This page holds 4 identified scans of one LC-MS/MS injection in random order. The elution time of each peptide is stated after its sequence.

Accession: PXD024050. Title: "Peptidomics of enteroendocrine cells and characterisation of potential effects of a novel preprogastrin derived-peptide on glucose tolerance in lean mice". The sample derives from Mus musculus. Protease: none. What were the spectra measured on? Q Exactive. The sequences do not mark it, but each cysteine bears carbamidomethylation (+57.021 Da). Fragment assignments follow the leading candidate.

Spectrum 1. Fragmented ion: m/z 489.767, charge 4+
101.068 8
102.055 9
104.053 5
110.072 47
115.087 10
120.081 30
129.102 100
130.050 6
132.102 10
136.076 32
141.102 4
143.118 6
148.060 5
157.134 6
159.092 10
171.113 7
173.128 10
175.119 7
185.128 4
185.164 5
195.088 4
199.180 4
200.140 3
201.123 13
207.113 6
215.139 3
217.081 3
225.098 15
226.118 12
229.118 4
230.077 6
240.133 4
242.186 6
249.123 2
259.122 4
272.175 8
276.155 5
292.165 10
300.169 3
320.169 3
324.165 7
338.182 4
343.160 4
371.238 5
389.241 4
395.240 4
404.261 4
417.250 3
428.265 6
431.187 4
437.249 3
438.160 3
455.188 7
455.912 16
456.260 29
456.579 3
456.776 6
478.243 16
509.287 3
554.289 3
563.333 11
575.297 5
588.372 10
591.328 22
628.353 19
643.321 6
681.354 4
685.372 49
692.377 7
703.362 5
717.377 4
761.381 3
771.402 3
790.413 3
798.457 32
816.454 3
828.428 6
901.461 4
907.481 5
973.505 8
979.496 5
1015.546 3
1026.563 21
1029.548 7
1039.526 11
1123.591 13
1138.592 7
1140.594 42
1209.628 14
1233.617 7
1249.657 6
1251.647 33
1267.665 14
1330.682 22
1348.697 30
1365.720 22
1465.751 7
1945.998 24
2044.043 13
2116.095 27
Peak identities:
Imm-H: 110.072
Imm-Y: 136.076
Imm-W: 159.092
y1: 175.119
b2: 292.165
internal NDL: 343.160
y3: 404.261
internal KWI: 428.265
internal PQND: 455.188
y12+++: 455.912
b3: 478.243
a4: 563.333
b4: 591.328
y5: 628.353
internal PQNDLL: 681.354
y6: 685.372
y7: 798.457
y9: 1026.563
y10-NH3: 1123.591
y11-NH3: 1251.647
y12-NH3: 1348.697
y12: 1365.720
b12: 1465.751
Putative IDs:
1. YKWIPQNDLLGHSKTR	secure, 99%
Recorded at 40.6 min

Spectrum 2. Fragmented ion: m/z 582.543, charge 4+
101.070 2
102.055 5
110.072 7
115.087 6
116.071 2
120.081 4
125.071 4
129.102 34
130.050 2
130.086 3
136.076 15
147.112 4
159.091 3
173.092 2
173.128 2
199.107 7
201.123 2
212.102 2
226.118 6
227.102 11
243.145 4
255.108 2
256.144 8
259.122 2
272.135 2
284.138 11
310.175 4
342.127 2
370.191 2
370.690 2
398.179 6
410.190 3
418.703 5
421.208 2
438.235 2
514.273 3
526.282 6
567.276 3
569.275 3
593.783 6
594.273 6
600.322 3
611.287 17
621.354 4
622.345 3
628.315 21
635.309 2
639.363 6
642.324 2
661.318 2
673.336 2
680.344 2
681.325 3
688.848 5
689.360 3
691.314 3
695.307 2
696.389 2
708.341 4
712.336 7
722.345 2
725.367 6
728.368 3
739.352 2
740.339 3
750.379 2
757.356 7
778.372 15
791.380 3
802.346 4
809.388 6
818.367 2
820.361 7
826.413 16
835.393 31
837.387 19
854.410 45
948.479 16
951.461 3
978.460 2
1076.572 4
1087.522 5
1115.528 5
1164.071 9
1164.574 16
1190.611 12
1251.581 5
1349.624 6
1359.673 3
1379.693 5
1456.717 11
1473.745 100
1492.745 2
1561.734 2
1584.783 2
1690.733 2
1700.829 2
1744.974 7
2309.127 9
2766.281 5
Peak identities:
Imm-Q: 101.070
Imm-E: 102.055
y1-H2O: 129.102
y1-NH3: 130.086
Imm-Y: 136.076
y1: 147.112
Imm-W: 159.091
internal PE-CO: 199.107
internal NP: 212.102
internal PE: 227.102
internal KN: 243.145
b2-NH3: 255.108
b2: 272.135
y4++: 284.138
y2: 310.175
internal PWN: 398.179
b7-H2O++: 418.703
y3-NH3: 421.208
y3: 438.235
b4: 514.273
y4: 567.276
b9++: 569.275
a5: 600.322
b5-NH3: 611.287
b5: 628.315
internal PWNKL: 639.363
b17+++: 673.336
y5: 681.325
y11++: 688.848
b6-NH3: 708.341
b6: 725.367
y12-H2O++: 728.368
y6: 778.372
y7-NH3: 818.367
a7: 826.413
y7: 835.393
b7-NH3: 837.387
b7: 854.410
y8: 948.479
b8: 951.461
y9: 1076.572
prec++: 1164.071
prec++ isotope: 1164.574
y10: 1190.611
b10: 1251.581
y11-NH3: 1359.673
y12-NH3: 1456.717
y12: 1473.745
y13-H2O: 1584.783
Putative IDs:
1. DRKNNPEPWNKLGPNEQYK	secure, 98%
Recorded at 36.8 min

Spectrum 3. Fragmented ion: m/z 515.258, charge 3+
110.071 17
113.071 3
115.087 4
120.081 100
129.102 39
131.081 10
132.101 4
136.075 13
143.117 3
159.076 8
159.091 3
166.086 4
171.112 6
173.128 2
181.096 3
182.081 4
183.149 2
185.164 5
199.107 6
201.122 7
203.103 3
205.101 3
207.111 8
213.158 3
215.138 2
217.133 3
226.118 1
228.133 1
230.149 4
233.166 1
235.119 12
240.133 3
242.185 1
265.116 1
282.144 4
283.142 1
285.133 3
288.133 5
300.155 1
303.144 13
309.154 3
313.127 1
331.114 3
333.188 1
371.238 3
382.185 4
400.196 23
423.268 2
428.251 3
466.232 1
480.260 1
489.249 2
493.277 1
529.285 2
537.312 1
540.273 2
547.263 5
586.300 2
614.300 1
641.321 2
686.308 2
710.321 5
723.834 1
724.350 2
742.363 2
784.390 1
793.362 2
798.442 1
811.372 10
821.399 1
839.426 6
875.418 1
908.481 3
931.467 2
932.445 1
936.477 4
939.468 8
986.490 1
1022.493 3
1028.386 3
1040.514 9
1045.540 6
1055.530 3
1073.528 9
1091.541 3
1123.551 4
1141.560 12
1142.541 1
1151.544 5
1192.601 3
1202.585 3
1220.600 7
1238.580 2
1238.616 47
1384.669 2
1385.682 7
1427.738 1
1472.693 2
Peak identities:
Imm-H: 110.071
Imm-F: 120.081
a2: 131.081
Imm-Y: 136.075
b2: 159.076
y1: 166.086
internal PT-CO: 171.112
internal PT-H2O: 181.096
internal PT: 199.107
internal TT: 203.103
internal TK: 230.149
internal PH: 235.119
internal TY: 265.116
internal PTT-H2O: 282.144
y2-H2O: 285.133
b3-H2O: 288.133
internal PTT: 300.155
y2: 303.144
y3-H2O: 382.185
y3: 400.196
internal PTTK: 428.251
y4: 547.263
y5: 710.321
y6-H2O: 793.362
y6: 811.372
y7: 939.468
y8: 1040.514
y9-H2O: 1123.551
y9: 1141.560
y10-H2O: 1220.600
y10: 1238.616
y11: 1385.682
Putative IDs:
1. ASFPTTKTYFPHF	secure, 99%
Recorded at 55.6 min

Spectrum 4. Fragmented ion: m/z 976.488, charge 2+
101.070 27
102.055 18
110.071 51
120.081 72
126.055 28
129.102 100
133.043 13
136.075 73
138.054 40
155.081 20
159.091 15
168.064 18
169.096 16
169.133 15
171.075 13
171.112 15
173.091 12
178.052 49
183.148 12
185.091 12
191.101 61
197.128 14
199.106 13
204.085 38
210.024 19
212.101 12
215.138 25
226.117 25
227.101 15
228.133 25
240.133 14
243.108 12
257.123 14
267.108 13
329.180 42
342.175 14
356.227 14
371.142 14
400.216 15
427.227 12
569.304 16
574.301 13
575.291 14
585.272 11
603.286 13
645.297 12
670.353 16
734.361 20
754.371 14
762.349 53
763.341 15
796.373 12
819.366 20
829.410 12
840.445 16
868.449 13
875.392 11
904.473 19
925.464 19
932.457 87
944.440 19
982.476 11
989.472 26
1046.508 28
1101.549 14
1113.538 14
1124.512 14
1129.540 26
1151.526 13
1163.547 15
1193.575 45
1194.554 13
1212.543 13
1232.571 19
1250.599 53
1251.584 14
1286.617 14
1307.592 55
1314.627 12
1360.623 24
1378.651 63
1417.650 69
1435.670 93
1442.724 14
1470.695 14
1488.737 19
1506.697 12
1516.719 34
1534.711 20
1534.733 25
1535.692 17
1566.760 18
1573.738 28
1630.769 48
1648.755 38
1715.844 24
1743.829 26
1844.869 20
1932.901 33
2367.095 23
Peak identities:
Imm-F: 120.081
internal GL: 171.112
y2-H2O: 173.091
y2: 191.101
internal IT-H2O: 197.128
internal IT: 215.138
internal GLG: 228.133
internal GGAG: 243.108
internal GGIT: 329.180
y5-H2O: 400.216
b15-H2O++: 645.297
a8: 734.361
b8: 762.349
b19++: 796.373
b9: 819.366
b10: 932.457
b11: 989.472
b12: 1046.508
b13: 1193.575
b14-H2O: 1232.571
b14: 1250.599
b15: 1307.592
b16-H2O: 1360.623
b16: 1378.651
b17-H2O: 1417.650
b17: 1435.670
b18-H2O: 1516.719
b18: 1534.733
b19-H2O: 1573.738
b20-H2O: 1630.769
b20: 1648.755
b21-H2O: 1743.829
b22-H2O: 1844.869
Putative IDs:
1. RGSM[Oxidation]GTGVGLGGFGGAGVGGITA	secure, 99%
Recorded at 55.9 min